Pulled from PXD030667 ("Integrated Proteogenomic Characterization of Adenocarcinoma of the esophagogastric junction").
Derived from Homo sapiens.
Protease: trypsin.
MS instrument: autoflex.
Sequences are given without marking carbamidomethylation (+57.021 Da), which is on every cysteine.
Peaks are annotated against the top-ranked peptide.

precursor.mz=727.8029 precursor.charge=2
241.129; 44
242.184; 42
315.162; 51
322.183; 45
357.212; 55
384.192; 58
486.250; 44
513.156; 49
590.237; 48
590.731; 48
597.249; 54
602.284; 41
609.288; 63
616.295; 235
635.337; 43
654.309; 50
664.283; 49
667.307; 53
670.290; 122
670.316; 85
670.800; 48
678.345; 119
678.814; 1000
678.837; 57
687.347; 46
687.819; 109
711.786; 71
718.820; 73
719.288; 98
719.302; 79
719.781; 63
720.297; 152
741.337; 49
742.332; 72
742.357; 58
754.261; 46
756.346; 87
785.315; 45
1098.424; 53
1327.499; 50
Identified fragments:
- y5, 616.295
- b2, 242.184
- b3, 357.212
- b4, 486.250
- b10^2, 590.237
- y7-H3PO4, 756.346
- b6-H2O, 654.309
- b7-H3PO4, 741.337
- parent-H3PO4^2, 678.814
- parent-NH3^2, 719.288
Interpretation: KLDEDAS(ph)PNEEK
Certainty: near certain
Modified residues: phosphorylation on S7
Monoisotopic mass: 1453.5974 Da
Error: -4.2 ppm
From protein: Kinesin light chain 2 (KLC2, Q9H0B6)
Location: 145-156
Taxon: Homo sapiens
Measured neutral mass: 1453.591 Da
Residues whose order the peaks leave open: K1-L2, D5-S7, P8-E10, E11-K12